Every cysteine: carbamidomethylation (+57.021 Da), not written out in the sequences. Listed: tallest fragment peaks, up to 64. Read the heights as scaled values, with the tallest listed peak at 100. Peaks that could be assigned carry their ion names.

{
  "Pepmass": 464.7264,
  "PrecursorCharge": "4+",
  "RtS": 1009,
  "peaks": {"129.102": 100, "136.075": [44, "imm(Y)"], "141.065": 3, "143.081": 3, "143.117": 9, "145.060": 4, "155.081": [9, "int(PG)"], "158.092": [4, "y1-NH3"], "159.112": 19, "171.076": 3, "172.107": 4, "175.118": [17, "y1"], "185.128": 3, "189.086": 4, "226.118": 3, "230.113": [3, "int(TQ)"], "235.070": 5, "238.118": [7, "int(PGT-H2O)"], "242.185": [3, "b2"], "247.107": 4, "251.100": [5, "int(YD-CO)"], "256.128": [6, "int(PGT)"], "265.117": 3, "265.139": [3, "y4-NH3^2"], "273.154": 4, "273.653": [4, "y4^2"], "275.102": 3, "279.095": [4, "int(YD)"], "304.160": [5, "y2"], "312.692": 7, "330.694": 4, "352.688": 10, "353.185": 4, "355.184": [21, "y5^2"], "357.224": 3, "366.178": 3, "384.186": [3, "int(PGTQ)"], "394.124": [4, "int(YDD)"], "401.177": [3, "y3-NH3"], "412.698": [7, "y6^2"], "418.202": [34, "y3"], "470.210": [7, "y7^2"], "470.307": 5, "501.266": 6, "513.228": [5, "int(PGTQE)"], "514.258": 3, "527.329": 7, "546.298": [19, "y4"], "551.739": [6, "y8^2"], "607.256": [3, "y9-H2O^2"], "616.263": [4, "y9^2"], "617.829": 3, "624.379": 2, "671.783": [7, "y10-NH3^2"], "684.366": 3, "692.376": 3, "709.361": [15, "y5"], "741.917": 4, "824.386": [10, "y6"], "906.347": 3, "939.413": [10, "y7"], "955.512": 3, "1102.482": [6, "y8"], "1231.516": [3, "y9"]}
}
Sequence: LKPGTQEYDDYKNER
Confidence in the match: 0.99
Modifications: none; Formula: C80H122N22O29; Mass error: +0.9 ppm; Cleavages seen: 10 of 14; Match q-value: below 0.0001; Protein match: Amine oxidase domain-containing protein (PTTT1_LOCUS4330, A0A8J9X0M0); Position in protein: 280-294; Residues whose order the peaks leave open: L1-K2, P3-Q6

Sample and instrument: Sampled organism(s): Phaeodactylum tricornutum. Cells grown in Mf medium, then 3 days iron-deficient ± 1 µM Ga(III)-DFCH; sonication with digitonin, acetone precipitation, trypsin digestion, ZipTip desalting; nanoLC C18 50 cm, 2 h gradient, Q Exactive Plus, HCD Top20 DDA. Experimental condition: material: cells. The protease here was trypsin. MS/MS acquired on Q Exactive Plus.